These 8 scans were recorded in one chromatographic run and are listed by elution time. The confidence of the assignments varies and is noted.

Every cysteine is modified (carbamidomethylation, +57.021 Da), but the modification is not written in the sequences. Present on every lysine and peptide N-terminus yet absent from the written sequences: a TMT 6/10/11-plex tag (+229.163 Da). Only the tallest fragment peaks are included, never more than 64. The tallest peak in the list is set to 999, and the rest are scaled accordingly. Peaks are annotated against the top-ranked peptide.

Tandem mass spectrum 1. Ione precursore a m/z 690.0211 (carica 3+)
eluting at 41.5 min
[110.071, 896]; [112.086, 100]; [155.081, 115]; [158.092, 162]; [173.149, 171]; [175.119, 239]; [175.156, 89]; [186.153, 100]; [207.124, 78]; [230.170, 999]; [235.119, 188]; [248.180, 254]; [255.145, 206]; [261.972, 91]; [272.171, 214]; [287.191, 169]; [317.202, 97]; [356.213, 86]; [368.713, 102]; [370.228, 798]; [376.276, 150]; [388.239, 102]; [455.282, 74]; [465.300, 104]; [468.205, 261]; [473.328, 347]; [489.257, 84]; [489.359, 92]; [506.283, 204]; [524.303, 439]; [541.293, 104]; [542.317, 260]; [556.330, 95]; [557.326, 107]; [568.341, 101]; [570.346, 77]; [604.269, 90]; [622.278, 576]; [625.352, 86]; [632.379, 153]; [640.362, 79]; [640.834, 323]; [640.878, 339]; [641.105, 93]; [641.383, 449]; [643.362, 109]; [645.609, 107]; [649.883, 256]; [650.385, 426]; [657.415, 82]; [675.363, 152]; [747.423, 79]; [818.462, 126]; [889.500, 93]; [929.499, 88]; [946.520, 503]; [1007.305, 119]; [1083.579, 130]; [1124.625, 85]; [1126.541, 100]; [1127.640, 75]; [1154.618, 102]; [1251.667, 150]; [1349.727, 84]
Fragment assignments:
175.12,y1 +R
272.17,y2 +P
506.28,y4 +PH
747.42,y6 +LQ
818.46,y7 +A
889.50,y8 +A
946.52,y9 +G
1083.58,y10 +H
1154.62,y11 +A
1251.67,y12 +P
287.19,b1 +G
468.21,b2 +T[Phospho]
622.28,b4 +PG
158.09,y1-NH3
255.15,y2-NH3
489.26,y4-NH3
929.50,y9-NH3
370.23,b2-H3PO4
524.30,b4-H3PO4
604.27,b4-H2O
155.08,int. PG
207.12,int. PH-CO
235.12,int. PH
110.07,imm. H
112.09,imm. R-NH3
230.17,whole tag
Peptide matches: {"GT[Phospho]PGPPPAHGAALQPHPR picked at isotope +1": 0.99}
Modified residues: phosphorylation on T2
Elemental formula: C86[13C]4H141N27[15N]O26P
Order not shown by the fragments: P3-G4, L13-Q14, P15-H16

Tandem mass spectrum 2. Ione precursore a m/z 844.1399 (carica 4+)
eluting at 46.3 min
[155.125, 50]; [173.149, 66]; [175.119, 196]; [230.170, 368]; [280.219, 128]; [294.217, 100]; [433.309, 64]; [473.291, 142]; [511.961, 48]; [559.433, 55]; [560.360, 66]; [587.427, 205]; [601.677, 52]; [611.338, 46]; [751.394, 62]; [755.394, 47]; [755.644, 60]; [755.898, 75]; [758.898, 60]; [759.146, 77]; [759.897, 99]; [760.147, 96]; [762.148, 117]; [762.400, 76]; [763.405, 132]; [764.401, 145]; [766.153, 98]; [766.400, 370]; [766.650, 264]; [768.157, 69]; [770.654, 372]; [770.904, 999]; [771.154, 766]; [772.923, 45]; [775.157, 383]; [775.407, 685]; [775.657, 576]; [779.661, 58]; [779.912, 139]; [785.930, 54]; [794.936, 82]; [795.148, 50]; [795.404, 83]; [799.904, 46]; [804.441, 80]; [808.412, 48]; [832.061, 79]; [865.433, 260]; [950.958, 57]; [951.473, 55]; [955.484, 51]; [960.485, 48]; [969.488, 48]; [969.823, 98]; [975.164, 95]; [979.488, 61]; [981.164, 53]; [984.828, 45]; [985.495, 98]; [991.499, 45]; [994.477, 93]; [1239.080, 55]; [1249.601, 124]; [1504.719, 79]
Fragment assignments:
175.12,y1 +R
751.39,y7
808.41,y8 +G
865.43,y9 +G
994.48,y10 +E
1249.60,y13 +PSA
1504.72,y16 +PGT
587.43,b1 +K
294.22,b1^2
950.96,y20-H3PO4^2
559.43,a1
230.17,whole tag
Peptide matches: {"KPS[Phospho]GGSS[Phospho]RGNS[Phospho]RPGTPSAEGGSTSSTLR": 0.25, "KPS[Phospho]GGS[Phospho]SRGNS[Phospho]RPGTPSAEGGSTSSTLR": 0.25, "KPSGGS[Phospho]S[Phospho]RGNS[Phospho]RPGTPSAEGGSTSSTLR": 0.15, "KPS[Phospho]GGSS[Phospho]RGNSRPGT[Phospho]PSAEGGSTSSTLR": 0.05}

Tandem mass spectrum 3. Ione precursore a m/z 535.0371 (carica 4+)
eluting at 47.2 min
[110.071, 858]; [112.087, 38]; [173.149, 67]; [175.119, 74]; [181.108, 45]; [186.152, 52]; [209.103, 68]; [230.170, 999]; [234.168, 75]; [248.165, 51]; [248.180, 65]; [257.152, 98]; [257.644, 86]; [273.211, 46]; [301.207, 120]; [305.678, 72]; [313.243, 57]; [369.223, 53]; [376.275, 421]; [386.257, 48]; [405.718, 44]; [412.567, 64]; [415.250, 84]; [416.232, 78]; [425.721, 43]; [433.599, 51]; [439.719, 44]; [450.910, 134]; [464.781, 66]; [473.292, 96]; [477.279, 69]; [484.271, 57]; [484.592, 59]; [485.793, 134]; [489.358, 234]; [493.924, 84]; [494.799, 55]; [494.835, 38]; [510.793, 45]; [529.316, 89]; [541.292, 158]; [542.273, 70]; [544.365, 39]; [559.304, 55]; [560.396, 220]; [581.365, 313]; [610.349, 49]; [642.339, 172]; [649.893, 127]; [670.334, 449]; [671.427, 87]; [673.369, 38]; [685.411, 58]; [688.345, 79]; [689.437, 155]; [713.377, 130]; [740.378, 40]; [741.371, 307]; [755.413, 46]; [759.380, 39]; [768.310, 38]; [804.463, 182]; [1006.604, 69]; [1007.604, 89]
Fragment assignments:
376.28,y1 +K
489.36,y2 +L
560.40,y3 +A
689.44,y4 +E
804.46,y5 +D
581.37,y6^2 +K
649.89,y7^2 +H
433.60,y7^3
685.41,y8^2 +A
301.21,b1 +A
415.25,b2 +N
768.31,b5 +S[Phospho]GQ[Deamidated]
671.43,y4-H2O
484.27,b3-H3PO4
541.29,b4-H3PO4
670.33,b5-H3PO4
741.37,b6-H3PO4
439.72,b7-H3PO4^2
740.38,b10-H3PO4^2
273.21,a1
181.11,int. AH-CO
209.10,int. AH
473.29,int. KD
610.35,int. HKD
673.37,int. KDEA
110.07,imm. H
230.17,whole tag
Peptide matches: {"ANS[Phospho]GQ[Deamidated]AHKDEALK": 0.85, "AN[Deamidated]S[Phospho]GQAHKDEALK": 0.05}
Modified residues: phosphorylation on S3 and deamidation on Q5
Elemental formula: C80[13C]12H153N21[15N]3O31P
Order not shown by the fragments: S3-Q5

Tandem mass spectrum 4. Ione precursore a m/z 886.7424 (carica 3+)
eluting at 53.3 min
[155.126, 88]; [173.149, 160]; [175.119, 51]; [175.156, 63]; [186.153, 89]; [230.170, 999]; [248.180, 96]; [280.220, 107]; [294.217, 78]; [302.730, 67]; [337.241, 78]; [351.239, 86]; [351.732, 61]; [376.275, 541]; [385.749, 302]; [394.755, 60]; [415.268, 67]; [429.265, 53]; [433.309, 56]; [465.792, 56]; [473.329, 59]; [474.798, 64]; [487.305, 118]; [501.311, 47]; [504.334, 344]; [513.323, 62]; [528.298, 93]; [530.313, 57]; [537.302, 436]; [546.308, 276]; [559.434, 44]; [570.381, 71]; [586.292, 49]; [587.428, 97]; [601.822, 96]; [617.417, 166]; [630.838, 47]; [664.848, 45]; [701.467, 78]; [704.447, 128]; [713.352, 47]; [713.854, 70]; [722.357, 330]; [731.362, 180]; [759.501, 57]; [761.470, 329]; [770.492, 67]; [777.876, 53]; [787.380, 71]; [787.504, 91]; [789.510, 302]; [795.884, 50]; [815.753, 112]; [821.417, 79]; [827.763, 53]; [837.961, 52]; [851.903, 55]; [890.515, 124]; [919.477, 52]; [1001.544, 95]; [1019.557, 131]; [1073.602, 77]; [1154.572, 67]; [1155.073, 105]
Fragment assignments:
376.28,y1 +K
504.33,y2 +Q
617.42,y3 +L
704.45,y4 +S
761.47,y5 +G
890.52,y6 +E
1019.56,y7 +E
587.43,b1 +K
294.22,b1^2
701.47,b2 +N
351.24,b2^2
586.29,b6^2
487.31,y2-NH3
1001.54,y7-H2O
770.49,b3-H3PO4
385.75,b3-H3PO4^2
429.27,b4-H3PO4^2
1073.60,b6-H3PO4
537.30,b6-H3PO4^2
559.43,a1
230.17,whole tag
Peptide matches: {"KNS[Phospho]STDQGS[Phospho]DEEGSLQK picked at isotope +1": 0.75, "KNSS[Phospho]TDQGS[Phospho]DEEGSLQK picked at isotope +1": 0.10, "KNSS[Phospho]TDQ[Deamidated]GS[Phospho]DEEGSLQK": 0.10}

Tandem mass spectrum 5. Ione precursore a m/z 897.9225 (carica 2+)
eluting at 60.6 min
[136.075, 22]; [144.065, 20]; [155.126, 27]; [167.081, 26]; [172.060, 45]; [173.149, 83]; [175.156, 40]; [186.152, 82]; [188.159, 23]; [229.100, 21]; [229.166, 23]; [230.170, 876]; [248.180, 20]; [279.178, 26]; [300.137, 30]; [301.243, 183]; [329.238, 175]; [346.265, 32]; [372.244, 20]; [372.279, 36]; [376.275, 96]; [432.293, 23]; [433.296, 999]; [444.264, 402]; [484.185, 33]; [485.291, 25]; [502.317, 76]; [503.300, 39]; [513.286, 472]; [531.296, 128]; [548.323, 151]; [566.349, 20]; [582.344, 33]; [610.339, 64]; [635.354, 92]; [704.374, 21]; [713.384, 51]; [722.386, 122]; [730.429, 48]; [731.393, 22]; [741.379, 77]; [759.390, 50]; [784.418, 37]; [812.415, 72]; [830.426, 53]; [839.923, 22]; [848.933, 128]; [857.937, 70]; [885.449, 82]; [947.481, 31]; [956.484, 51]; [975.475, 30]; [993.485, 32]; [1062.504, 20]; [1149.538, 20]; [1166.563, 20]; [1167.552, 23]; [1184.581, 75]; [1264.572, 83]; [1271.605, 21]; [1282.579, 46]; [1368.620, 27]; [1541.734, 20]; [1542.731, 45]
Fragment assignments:
376.28,y1 +K
433.30,y2 +G
548.32,y3 +N[Deamidated]
329.24,b1 +V
444.26,b2 +D
531.30,b3 +S
759.39,b5 +PM
830.43,b6 +A
993.49,b7 +Y
704.37,y5-H3PO4
1166.56,y9-H3PO4
1368.62,y11-H3PO4
513.29,b3-H2O
610.34,b4-H2O
741.38,b5-H2O
812.42,b6-H2O
975.48,b7-H2O
1062.50,b8-H2O
1149.54,b9-H3PO4
301.24,a1
503.30,a3
731.39,a5
848.93,parent-H3PO4^2
229.10,int. PM
300.14,int. PMA
136.08,imm. Y
230.17,whole tag
Peptide matches: {"VDSPMAYSS[Phospho]N[Deamidated]GK": 0.90}
Modified residues: phosphorylation on S9 and deamidation on N10
Elemental formula: C68[13C]8H122N15[15N]2O28PS
Order not shown by the fragments: P4-M5, S8-S9

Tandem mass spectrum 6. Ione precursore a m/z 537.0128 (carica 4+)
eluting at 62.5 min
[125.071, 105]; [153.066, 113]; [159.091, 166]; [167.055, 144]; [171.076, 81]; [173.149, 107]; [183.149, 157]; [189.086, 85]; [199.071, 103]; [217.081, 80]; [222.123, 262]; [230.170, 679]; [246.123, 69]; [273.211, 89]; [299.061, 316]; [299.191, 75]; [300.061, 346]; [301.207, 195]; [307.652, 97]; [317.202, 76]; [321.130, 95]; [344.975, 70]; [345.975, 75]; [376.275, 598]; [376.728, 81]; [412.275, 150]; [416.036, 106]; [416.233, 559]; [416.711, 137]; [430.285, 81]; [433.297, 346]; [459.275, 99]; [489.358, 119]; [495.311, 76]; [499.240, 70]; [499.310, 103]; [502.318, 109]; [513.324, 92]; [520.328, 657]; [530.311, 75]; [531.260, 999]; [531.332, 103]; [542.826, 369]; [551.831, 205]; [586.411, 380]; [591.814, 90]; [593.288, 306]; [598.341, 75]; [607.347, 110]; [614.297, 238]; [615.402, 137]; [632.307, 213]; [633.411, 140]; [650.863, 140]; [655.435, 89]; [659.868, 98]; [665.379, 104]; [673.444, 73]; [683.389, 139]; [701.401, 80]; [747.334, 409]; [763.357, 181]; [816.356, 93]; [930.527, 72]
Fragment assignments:
376.28,y1 +K
489.36,y2 +L
586.41,y3 +P
591.81,y7^2
301.21,b1 +A
416.23,b2 +D
531.26,b3 +D
632.31,b4 +T
747.33,b5 +D
655.44,y4-H3PO4
499.31,y6-H3PO4^2
542.83,y7-H3PO4^2
614.30,b4-H2O
816.36,b6-H2O
273.21,a1
159.09,imm. W
230.17,whole tag
Peptide matches: {"ADDTDSQSWRS[Phospho]PLK picked at isotope +1": 0.60, "ADDTDSQ[Deamidated]S[Phospho]WRSPLK": 0.30, "ADDTDSQS[Phospho]WRSPLK picked at isotope +1": 0.05}

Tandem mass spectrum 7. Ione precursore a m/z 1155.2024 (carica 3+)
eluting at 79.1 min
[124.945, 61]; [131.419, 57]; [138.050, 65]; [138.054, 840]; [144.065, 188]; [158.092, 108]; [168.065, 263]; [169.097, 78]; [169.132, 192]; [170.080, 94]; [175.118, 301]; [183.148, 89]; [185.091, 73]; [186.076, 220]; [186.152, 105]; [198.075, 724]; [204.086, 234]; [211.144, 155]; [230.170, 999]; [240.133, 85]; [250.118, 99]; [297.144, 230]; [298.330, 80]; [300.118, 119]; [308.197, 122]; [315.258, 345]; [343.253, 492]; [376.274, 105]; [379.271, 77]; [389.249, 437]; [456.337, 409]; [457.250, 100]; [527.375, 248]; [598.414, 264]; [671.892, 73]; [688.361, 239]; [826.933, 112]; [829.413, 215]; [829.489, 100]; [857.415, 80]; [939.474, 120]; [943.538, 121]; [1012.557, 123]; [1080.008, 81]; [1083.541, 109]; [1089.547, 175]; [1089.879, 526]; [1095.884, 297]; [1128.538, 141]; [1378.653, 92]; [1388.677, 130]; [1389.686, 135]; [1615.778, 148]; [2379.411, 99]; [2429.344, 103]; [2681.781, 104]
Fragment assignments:
175.12,y1 +R
389.25,y3 +LT
688.36,y6 +PSD
1388.68,y13
343.25,b1 +L
456.34,b2 +L
527.38,b3 +A
598.41,b4 +A
829.49,b7 +SGS
943.54,b8 +N
158.09,y1-NH3
1012.56,b9-H3PO4
315.26,a1
240.13,int. PAA
300.12,int. PSD
230.17,whole tag
1389.69,y13 iso1
Peptide matches: {"LLAASGSNS[Phospho]PTRSES[Phospho]PEPAATCSLPSDLTR picked at isotope +2": 0.45, "LLAASGSNS[Phospho]PTRS[Phospho]ESPEPAATCSLPSDLTR picked at isotope +2": 0.20, "LLAASGSNS[Phospho]PT[Phospho]RSESPEPAATCSLPSDLTR picked at isotope +2": 0.10, "LLAASGSNSPTRS[Phospho]ES[Phospho]PEPAATCSLPSDLTR picked at isotope +2": 0.05}

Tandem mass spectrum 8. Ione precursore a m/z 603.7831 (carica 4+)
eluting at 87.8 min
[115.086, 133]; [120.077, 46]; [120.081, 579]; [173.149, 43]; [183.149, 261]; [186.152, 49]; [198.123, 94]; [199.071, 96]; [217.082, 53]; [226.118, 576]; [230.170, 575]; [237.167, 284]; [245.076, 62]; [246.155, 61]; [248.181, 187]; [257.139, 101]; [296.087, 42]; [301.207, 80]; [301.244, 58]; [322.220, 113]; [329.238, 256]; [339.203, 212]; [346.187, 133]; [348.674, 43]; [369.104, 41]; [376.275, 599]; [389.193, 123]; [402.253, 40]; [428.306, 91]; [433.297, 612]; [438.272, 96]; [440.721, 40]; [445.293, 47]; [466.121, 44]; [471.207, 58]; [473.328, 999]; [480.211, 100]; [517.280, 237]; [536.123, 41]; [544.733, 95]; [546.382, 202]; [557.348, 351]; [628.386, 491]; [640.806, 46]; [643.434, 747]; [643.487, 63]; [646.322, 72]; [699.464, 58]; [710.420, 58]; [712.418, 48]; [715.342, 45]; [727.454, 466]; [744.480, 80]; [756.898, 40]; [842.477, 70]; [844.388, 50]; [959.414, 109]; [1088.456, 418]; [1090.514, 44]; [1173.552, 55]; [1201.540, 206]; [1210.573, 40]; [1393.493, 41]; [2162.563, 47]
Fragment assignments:
376.28,y1 +K
473.33,y2 +P
237.17,y2^2
643.43,y4 +GI
322.22,y4^2
329.24,b1 +V
428.31,b2 +V
557.35,b3 +E
628.39,b4 +A
727.45,b5 +V
842.48,b6 +N[Deamidated]
301.24,a1
699.46,a5
120.08,imm. F
230.17,whole tag
Peptide matches: {"VVEAVN[Deamidated]S[Phospho]DSDS[Phospho]EFGIPK": 0.30, "VVEAVNS[Phospho]DS[Phospho]DSEFGIPK picked at isotope +1": 0.25, "VVEAVNS[Phospho]DSDS[Phospho]EFGIPK picked at isotope +1": 0.25, "VVEAVNSDS[Phospho]DS[Phospho]EFGIPK picked at isotope +1": 0.15}

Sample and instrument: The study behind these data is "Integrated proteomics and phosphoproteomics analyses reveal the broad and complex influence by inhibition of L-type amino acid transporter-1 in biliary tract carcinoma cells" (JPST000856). Organism: Homo sapiens. Sample details: strain: HuCCT1; material: biliary tract cancer cells; extract: IMAC phosphopeptide enrichment. For digestion, trypsin was used. Tandem mass spectra were obtained on Q Exactive.